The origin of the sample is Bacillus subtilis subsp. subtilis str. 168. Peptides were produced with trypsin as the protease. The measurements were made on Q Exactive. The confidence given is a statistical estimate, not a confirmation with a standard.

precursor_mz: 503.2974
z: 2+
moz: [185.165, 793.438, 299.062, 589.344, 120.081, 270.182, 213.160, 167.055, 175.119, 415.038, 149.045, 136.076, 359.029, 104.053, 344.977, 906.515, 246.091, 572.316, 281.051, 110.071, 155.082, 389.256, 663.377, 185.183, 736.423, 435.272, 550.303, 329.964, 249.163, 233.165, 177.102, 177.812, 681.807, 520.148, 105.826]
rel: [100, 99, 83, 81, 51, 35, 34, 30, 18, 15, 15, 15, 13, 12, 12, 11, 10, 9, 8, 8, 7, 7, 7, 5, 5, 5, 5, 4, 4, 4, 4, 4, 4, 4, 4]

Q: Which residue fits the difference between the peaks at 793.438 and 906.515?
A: The two peaks differ by 113.077; this matches leucine or isoleucine (L/I), residue mass 113.084.

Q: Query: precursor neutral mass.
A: 1004.580 Da, the result of (m/z minus 1.00728) times 2.

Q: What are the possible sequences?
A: VLGFPGIFR 0.99

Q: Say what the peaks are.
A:
* 185.165 = a2
* 793.438 = y7
* 589.344 = y5
* 120.081 = imm(F)
* 270.182 = b3
* 213.160 = b2
* 175.119 = y1
* 906.515 = y8
* 572.316 = y5-NH3
* 155.082 = internal PG
* 736.423 = y6
* 435.272 = y3

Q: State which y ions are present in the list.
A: y1, y3, y5, y6, y7 and y8.